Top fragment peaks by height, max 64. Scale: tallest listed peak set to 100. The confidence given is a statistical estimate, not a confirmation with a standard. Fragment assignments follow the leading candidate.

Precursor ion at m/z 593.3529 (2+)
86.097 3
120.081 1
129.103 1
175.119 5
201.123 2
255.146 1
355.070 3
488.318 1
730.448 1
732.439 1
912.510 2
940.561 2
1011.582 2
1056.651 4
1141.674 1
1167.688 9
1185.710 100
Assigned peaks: {"175.12": "y(1)", "488.32": "y(4)", "730.45": "y(6)", "1056.65": "y(9)", "912.51": "b(8)", "1011.58": "b(9)", "940.56": "y(8)-17", "201.12": "a(2)", "86.10": "immonium L/I"}
Likeliest peptide: EVARLETLVR (99%)
Modifications: none | Formula: C51H92N16O16 | Calculated monoisotopic mass: 1184.6877 Da | Mass error: +3.0 ppm | Intensity explained: 16% | Bond coverage: 5 of 9 | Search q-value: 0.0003 | Protein: Nuclear mitotic apparatus protein 1 (NUMA1, Q14980) | Organism: Homo sapiens | Stretches of unproven order: V2-R4, L5-E6, T7-L8

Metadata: Derived from Homo sapiens. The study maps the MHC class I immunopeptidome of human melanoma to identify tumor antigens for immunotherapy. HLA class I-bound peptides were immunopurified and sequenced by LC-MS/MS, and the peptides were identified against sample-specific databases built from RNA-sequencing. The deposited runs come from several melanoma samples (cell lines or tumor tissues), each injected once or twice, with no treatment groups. Conditions of this sample: extract: MHC class I immunoprecipitated peptides. No protease digestion was performed before the peptides were measured. Measurements were performed with orbitrap as the instrument.